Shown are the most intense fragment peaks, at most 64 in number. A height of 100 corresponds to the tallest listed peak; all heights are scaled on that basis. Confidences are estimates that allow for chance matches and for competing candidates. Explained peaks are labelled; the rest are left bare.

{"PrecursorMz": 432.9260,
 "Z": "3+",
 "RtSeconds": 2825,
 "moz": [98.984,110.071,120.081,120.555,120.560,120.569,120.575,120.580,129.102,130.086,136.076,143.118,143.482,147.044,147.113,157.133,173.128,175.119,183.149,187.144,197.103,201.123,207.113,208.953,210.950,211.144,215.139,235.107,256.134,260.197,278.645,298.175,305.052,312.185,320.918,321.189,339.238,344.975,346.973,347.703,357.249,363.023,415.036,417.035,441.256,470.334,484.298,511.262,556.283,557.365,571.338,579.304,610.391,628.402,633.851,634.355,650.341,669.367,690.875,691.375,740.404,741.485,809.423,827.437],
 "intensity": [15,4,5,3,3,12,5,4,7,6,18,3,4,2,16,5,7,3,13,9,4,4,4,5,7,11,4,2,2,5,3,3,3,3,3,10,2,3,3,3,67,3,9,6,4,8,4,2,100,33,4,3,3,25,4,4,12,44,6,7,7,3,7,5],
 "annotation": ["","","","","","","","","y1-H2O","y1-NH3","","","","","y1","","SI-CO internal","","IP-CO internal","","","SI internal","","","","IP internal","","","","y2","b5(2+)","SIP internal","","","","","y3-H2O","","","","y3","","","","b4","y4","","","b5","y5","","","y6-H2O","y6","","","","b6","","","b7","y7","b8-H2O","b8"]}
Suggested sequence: [+57.0215]-GRLGDLASIPIK
Conf.: less likely
Also possible: GRLGD[+57.0215]LASIPIK - less likely

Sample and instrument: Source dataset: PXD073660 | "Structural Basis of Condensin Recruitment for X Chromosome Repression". Origin (species): Caenorhabditis elegans. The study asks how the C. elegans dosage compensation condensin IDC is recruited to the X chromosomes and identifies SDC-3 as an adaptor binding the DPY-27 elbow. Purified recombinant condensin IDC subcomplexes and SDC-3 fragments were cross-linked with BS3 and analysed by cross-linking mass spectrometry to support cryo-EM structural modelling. Recombinant proteins cross-linked with 0.5 mM BS3, cross-linked bands excised from SDS-PAGE, in-gel trypsin digest; Vanquish Neo with 50 cm µPAC Neo column, 60 min gradient; Orbitrap Ascend DDA, stepped HCD. Experimental condition: treatment: BS3 cross-linking; dose: 0.5 mM BS3; extract: in-gel trypsin digest of cross-linked bands. Protein cleavage by trypsin. The instrument was Orbitrap Ascend.